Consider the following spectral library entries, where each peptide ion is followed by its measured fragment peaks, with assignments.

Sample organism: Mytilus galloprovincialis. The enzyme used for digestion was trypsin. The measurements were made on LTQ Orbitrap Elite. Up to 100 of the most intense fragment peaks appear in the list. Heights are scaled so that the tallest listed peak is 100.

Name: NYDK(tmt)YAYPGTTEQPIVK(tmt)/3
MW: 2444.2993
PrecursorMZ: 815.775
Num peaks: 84
104.152 4
105.728 4
106.340 4
109.005 7
110.071 7
111.540 5
113.590 6
120.081 6
132.576 5
134.585 4
135.663 6
136.076 50 Imm-Y
138.321 7
141.999 5
143.116 5
148.665 6
149.838 5
155.082 15
160.266 4
178.575 4
183.150 15
184.700 5
185.092 8
188.160 6
200.633 5
203.103 10
215.083 5
230.170 70 whole tag
239.491 5
251.247 66
253.255 31
255.249 26
255.261 71
255.688 6
256.129 11 internal PGT
259.262 44
259.274 93
278.114 9 b2+
284.043 6
299.099 9
313.244 9
319.573 6
321.157 7
330.271 15
344.110 6
358.068 7
376.276 54 y1+
382.858 7
416.572 9
422.587 8
465.776 7
475.344 44 y2+
505.864 6
533.808 6
588.430 13 y3+
606.367 14
609.334 8
685.481 100 y4+
702.235 7
710.091 8
750.397 22 b4+
796.511 19 y5-NH3+
813.544 12 y5+
835.635 8
862.411 8
865.190 7
885.467 18 a5+
913.459 34 b5+
915.166 8
924.752 7
942.696 8
984.498 65 b6+
1059.011 9
1119.569 32 a7+
1147.560 18 b7+
1167.765 9
1203.501 10
1284.330 10
1397.270 10
1519.094 10
1534.743 9
1616.155 10
1642.167 11
1949.179 11
Conf.: almost certain, 99%